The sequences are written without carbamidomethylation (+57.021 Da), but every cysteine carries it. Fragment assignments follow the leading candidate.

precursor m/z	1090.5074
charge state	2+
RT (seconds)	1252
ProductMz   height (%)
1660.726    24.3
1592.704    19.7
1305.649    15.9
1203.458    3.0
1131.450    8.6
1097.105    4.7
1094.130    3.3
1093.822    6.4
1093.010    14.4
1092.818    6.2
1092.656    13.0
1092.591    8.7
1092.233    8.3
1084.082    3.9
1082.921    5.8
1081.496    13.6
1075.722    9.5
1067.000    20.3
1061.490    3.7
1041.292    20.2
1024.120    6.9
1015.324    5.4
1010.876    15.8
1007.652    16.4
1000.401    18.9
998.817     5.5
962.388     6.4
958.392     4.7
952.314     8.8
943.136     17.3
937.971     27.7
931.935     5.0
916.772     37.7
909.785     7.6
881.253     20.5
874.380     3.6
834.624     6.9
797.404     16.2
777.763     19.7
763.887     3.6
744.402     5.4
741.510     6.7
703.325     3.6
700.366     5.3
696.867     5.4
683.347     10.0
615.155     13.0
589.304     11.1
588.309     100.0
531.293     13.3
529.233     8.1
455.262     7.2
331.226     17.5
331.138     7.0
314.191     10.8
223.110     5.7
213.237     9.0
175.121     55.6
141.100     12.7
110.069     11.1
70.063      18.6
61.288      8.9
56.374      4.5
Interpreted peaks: 175.121 -> y1 +R, 531.293 -> y4 +LQD, 588.309 -> y5 +G, 703.325 -> y6 +N[+0.9840], 1660.726 -> y14, 683.347 -> b5, 797.404 -> b6 +N, 1592.704 -> b13, 1081.496 -> precursor-H2O(2+)
Likeliest peptide: RSYLYNYEGSMLN[+0.9840]GLQDR
ID confidence: very likely, 85%
Other candidates: something unlisted (long shot, 15%)
PTMs: deamidation on N13
Precursor mass error: -0.1 ppm
Explained intensity: 31%
Bonds covered: 7 of 17
Order taken from the database: R1-L4, Y7-L12, L15-D17

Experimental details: enzyme=trypsin. Spectra were acquired by CID fragmentation.